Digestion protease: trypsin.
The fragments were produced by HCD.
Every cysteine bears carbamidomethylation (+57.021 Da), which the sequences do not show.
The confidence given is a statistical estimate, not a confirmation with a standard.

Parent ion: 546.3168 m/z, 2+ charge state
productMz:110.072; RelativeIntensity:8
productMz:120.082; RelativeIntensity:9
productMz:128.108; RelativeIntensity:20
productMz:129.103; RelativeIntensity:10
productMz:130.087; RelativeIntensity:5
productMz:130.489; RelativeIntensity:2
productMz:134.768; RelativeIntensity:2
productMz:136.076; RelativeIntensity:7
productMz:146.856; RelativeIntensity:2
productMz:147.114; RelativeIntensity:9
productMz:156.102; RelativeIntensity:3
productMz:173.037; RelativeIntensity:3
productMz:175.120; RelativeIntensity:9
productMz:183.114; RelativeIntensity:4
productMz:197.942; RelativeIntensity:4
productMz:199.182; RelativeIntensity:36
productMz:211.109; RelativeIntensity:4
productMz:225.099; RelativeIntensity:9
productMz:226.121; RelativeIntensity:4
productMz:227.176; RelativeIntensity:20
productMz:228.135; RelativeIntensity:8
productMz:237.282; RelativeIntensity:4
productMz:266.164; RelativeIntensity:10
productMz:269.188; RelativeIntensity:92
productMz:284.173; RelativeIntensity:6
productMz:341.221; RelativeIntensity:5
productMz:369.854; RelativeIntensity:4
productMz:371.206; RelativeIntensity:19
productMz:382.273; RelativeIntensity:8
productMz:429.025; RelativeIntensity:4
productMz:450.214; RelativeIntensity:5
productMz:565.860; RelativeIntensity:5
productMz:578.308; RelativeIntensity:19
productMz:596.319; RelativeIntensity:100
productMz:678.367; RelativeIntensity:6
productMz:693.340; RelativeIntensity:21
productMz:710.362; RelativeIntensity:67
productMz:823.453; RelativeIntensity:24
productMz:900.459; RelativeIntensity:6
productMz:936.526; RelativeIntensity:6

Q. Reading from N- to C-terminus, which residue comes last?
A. K = lysine.

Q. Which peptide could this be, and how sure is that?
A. [Acetyl]-ILLNPQSHK [99%]

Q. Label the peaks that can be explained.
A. imm(H) 110.072; a1 128.108; y1-18 129.103; y1-17 130.087; y1 147.114; b1 156.102; internal LL-28 199.182; internal SH 225.099; internal PQ 226.121; internal LL 227.176; internal LN 228.135; y2-18 266.164; b2 269.188; y2 284.173; internal LLN 341.221; y3 371.206; b3 382.273; internal PQSH 450.214; y5-18 578.308; y5 596.319; y6-17 693.340; y6 710.362; y7 823.453; y8 936.526

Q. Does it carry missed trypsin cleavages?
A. Count: 0.